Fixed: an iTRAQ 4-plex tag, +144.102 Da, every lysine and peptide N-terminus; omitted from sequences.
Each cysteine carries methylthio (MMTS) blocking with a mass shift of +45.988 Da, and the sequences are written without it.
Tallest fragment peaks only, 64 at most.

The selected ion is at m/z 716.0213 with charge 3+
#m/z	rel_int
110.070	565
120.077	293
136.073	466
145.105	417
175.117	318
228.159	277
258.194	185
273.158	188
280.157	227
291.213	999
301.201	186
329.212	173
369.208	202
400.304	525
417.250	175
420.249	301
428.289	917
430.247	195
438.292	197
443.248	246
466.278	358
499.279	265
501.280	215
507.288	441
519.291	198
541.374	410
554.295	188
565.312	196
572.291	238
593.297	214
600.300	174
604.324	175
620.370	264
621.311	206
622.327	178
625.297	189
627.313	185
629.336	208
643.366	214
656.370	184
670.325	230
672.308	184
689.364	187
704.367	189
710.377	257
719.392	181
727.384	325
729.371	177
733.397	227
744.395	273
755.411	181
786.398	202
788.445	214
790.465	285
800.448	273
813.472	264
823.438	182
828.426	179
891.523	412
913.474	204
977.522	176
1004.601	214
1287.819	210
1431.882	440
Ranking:
- AEAAAAQATLSNAEITWQR	60%
- QDDRLFPYGHARGAGWR	10%
The evidence is split between these peptides.
Measured neutral mass: 2145.042 Da
Ion assignments (best match):
175.12 y1
572.29 y4-18
600.30 y10-18(2+)
629.34 b6
786.40 y14-17(2+)
828.43 b8

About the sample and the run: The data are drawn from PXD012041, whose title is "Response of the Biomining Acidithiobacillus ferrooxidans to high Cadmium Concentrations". The biological material was derived from Acidithiobacillus ferrooxidans ATCC 53993. The study asks how the biomining acidophile Acidithiobacillus ferrooxidans ATCC 53993 copes with high cadmium concentrations. Cells grown without cadmium, cells adapted to 100 mM CdSO4 and cells given a 60 min shock in 75 mM CdSO4 were compared by iTRAQ 4-plex quantitative proteomics. The three labelled samples were pooled into one mix, which was injected three times as technical replicates. Proteins were cut into peptides with trypsin. Spectrometer: TripleTOF 5600.